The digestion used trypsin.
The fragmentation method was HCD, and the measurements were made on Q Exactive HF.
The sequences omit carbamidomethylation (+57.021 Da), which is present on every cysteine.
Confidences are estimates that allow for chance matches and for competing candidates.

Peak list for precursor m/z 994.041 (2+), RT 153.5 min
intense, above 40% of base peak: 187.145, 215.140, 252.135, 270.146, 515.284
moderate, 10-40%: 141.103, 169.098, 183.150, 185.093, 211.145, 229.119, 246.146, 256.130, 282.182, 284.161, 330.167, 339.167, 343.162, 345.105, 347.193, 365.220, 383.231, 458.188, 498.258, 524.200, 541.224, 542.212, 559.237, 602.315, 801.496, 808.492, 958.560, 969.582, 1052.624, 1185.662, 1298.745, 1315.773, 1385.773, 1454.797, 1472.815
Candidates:
1. TLDNDIMLIKLSSPVTLN - very likely
Calculated mass: 1986.0707 Da
Cleavages seen: 7 of 17
Neutral mass: 1986.067 Da
Termini: one end was not made by the enzyme
Order taken from the database: T1-L2, N4-D5, M7-I9, K10-V15, L17-N18
Peak labels:
187.145,a2
215.140,b2
559.237,b5
1298.745,y12-NH3
246.146,y2
345.105,internal DND
330.167,b3
458.188,internal LDND
958.560,y9
229.119,y2-NH3
542.212,b5-NH3
541.224,b5-H2O
1315.773,y12
347.193,y3
343.162,internal LDN
284.161,internal SPV